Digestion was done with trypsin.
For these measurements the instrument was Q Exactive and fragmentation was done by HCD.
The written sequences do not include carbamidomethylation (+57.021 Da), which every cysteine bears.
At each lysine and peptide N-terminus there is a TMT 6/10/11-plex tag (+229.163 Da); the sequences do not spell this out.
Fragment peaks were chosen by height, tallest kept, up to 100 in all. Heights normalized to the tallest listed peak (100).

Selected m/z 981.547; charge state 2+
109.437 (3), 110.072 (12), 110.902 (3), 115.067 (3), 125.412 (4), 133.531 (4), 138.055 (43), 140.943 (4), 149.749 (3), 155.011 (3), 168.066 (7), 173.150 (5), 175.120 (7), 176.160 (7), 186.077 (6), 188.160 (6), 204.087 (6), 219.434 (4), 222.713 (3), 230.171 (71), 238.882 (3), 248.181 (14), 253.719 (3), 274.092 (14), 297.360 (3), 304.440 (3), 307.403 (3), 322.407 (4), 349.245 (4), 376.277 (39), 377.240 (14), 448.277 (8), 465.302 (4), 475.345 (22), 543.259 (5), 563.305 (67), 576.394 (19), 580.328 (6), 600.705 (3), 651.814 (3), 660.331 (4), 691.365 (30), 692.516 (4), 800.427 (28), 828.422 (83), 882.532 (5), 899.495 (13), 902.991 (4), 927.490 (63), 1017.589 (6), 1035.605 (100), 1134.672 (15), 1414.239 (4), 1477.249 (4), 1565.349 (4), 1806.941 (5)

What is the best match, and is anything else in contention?
1. FADQHVPGSAFTVK (very strong)

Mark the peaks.
m/z 110.072: Imm-H
m/z 230.171: cleaved tag
m/z 349.245: a1
m/z 376.277: y1
m/z 377.240: b1
m/z 448.277: b2
m/z 475.345: y2
m/z 563.305: b3
m/z 576.394: y3
m/z 691.365: b4
m/z 800.427: a5
m/z 828.422: b5
m/z 899.495: a6
m/z 927.490: b6
m/z 1017.589: y8-H2O
m/z 1035.605: y8
m/z 1134.672: y9

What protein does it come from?
Filamin A (flna, I3KN85), residues 2020 to 2033.

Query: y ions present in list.
y1, y2, y3, y8 and y9.

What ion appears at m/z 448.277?
mz=448.277; ion=b2; description=the first 2 residues (FA), charge 1+

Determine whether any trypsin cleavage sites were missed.
No site was missed.